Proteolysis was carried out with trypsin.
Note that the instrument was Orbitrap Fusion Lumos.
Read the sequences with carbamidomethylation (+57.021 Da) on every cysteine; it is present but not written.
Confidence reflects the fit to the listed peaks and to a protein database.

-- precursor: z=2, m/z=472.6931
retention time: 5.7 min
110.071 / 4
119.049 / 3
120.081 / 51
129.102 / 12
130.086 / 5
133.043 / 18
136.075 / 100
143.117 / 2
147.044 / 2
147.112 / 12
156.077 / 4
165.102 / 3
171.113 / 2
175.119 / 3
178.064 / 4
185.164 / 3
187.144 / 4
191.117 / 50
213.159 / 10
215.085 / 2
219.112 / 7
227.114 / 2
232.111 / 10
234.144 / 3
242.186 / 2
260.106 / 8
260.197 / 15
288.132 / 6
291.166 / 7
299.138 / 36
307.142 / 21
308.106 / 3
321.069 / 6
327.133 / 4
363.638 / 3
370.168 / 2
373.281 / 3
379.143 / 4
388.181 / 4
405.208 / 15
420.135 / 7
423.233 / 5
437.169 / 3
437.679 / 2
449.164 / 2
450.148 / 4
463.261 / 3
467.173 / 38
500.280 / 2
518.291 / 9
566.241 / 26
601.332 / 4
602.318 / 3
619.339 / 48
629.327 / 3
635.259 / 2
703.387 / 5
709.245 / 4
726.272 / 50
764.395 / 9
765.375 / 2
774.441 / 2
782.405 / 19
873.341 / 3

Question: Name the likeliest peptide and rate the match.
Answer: AFCVCCK (very strong, 99%)

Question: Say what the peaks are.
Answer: y1 = 147.11; y2 = 307.14; y3 = 467.17; y4 = 566.24; y5 = 726.27; y5++ = 363.64; y6 = 873.34; y6++ = 437.17; b2 = 219.11; b3 = 379.14; y1-H2O = 129.10; y1-NH3 = 130.09; y3-H2O = 449.16; y3-NH3 = 450.15; y5-NH3 = 709.25; a2 = 191.12; internal-CVC = 420.14; Imm-F = 120.08; Imm-C(cam) = 133.04

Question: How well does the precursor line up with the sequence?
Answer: Theoretical m/z 472.6930; mass error +0.2 ppm.

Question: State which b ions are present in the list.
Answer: b2 and b3.